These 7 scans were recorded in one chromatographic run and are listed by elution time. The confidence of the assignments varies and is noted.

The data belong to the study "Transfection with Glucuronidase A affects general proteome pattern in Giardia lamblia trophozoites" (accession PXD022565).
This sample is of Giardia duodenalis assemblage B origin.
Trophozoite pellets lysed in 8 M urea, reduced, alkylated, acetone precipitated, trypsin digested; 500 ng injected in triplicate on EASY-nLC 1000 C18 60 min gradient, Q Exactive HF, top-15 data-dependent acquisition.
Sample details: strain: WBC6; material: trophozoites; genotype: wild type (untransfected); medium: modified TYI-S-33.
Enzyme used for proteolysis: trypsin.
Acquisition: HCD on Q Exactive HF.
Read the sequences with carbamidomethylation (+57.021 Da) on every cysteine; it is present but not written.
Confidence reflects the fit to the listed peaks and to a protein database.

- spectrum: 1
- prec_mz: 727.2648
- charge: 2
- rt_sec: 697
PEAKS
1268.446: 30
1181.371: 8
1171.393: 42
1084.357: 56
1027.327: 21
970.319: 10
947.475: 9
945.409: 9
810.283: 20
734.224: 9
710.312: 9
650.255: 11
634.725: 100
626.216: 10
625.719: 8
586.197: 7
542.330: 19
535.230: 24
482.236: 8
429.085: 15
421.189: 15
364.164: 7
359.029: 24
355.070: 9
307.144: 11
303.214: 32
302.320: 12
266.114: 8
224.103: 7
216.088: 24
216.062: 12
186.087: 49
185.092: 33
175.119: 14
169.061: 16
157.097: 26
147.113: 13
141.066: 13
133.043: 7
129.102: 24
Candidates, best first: no reliable match

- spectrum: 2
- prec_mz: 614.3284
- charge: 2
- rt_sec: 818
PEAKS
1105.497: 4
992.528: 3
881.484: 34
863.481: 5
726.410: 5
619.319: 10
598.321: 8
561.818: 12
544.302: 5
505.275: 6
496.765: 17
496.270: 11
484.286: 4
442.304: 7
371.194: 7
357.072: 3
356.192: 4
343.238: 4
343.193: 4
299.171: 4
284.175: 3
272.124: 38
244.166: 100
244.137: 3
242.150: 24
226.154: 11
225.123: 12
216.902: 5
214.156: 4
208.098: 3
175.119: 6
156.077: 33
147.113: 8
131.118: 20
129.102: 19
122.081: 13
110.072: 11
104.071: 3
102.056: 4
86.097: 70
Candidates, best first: no reliable match

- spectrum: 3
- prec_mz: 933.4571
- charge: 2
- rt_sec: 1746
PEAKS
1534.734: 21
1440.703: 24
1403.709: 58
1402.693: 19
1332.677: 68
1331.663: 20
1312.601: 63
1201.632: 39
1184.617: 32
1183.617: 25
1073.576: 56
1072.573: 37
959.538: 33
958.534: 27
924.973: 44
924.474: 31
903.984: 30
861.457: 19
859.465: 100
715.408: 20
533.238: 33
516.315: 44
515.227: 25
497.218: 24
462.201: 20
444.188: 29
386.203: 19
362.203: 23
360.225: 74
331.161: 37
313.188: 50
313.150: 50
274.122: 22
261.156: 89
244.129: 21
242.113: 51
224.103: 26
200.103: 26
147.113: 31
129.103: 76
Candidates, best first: unknown
Several fragments fit a peptide of similar m/z: ASTAMAMQNVGSAQGVVNK (2+), giving y1 147.113, y2 261.156, b4 331.161, y3 360.225, b5 462.201, y5 516.315, b6 533.238, y7 715.408, y9 859.465, y10 958.534, y11 1072.573

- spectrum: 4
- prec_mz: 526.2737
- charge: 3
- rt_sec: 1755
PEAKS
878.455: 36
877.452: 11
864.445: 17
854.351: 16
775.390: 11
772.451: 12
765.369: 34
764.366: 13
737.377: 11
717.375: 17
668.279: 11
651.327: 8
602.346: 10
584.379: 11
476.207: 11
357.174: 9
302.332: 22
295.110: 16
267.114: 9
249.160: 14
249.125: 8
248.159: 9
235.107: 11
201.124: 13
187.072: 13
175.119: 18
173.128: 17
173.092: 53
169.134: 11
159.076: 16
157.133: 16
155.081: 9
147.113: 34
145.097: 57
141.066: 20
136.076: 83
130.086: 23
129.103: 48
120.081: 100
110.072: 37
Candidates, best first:
* FEEHYVSTGPVLAK	low, 55%
Fragment assignments:
- 110.072: H immonium
- 120.081: F immonium
- 129.103: y1-H2O
- 130.086: y1-NH3
- 136.076: Y immonium
- 147.113: y1
- 201.124: y2-NH3
- 249.125: a2
- 584.379: y6
- 772.451: y8

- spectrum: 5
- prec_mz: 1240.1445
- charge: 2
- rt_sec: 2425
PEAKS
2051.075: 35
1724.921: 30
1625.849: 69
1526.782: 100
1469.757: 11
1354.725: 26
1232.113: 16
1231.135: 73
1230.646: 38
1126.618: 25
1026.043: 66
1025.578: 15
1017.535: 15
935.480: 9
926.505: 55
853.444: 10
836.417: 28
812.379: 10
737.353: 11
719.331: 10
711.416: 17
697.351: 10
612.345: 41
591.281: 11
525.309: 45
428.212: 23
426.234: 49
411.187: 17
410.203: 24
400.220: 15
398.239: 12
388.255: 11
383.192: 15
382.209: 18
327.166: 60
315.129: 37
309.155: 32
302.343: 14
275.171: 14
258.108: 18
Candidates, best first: no peptide assigned

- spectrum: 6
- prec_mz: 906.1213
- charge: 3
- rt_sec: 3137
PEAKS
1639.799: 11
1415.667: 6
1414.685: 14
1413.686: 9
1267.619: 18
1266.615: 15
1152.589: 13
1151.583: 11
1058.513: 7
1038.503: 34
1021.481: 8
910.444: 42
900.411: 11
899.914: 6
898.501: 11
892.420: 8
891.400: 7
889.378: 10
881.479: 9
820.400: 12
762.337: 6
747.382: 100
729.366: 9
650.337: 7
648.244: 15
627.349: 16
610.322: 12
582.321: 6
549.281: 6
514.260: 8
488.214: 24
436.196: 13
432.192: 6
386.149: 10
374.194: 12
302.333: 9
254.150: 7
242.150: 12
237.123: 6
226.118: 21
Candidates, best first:
* AYIQSVTGICPQFDILYPTLTCR	fairly high, 90%
Formula: C122H190N30O36S2
Monoisotopic mass: 2715.3400 Da
Explained intensity: 41%
From protein: ABC transporter family protein (QR46_2451, A0A132NU18)
Protein positions: 818-840
Fragment assignments:
- 374.194: y6++
- 386.149: internal-CPQ
- 432.192: internal-TGIC
- 436.196: y3
- 488.214: internal-PQFD
- 549.281: y4
- 729.366: y6-H2O
- 747.382: y6
- 892.420: y14++
- 910.444: y7

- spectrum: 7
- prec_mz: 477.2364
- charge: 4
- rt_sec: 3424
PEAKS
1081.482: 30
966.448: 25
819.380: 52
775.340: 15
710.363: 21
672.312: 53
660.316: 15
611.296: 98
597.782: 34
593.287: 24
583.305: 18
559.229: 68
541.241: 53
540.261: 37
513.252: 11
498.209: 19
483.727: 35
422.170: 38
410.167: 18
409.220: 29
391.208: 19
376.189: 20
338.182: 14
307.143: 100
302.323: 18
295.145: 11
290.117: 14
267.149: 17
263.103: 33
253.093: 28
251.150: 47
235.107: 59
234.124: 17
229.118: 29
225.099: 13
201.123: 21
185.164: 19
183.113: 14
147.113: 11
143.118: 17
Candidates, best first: unknown
Several fragments fit a peptide of similar m/z: LHSAMAVLDFFLHDCK (4+), giving y1 147.113, b2 251.150, y2 307.143, b3 338.182, b4 409.220, y3 422.170, b5 540.261, y4 559.229, b6 611.296, y5 672.312, b7 710.363, y6 819.380, y7 966.448, y8 1081.482